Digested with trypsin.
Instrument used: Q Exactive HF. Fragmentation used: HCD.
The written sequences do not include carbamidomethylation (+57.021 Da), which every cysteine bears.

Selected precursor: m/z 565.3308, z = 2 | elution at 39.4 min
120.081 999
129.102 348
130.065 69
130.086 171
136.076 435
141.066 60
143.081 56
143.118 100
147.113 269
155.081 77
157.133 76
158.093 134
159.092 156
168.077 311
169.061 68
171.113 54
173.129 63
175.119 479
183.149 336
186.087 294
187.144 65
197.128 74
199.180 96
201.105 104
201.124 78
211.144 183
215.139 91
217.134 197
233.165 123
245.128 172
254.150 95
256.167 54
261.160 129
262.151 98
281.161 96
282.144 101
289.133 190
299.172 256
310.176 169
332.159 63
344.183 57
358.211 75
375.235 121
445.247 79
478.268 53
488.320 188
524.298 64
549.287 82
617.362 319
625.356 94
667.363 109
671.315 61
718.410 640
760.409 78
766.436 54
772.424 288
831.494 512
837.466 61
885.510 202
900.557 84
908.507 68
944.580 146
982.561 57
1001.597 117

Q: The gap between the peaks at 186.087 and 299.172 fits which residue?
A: A gap of 113.085 fits leucine or isoleucine (L/I), residue mass 113.084.

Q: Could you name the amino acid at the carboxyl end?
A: Arginine (R)

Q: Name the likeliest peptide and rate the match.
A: QGILTEILSR
Assignment confidence: 0.99
Other candidates: none

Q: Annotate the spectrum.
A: 158.093 = a2, 168.077 = b2-H2O, 169.061 = b2-NH3, 175.119 = y1, 186.087 = b2, 262.151 = y2, 281.161 = b3-H2O, 282.144 = b3-NH3, 299.172 = b3, 344.183 = int. LTE, 358.211 = y3-NH3, 375.235 = y3, 488.320 = y4, 617.362 = y5, 718.410 = y6, 831.494 = y7, 944.580 = y8, 1001.597 = y9

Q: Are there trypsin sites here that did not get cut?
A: None present.

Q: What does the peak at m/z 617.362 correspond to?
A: The peak at m/z 617.362 is the ion y5, which here means the last 5 residues (EILSR), charge 1+.

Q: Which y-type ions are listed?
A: y1, y2, y3, y4, y5, y6, y7, y8 and y9.

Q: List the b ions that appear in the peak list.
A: b2 and b3.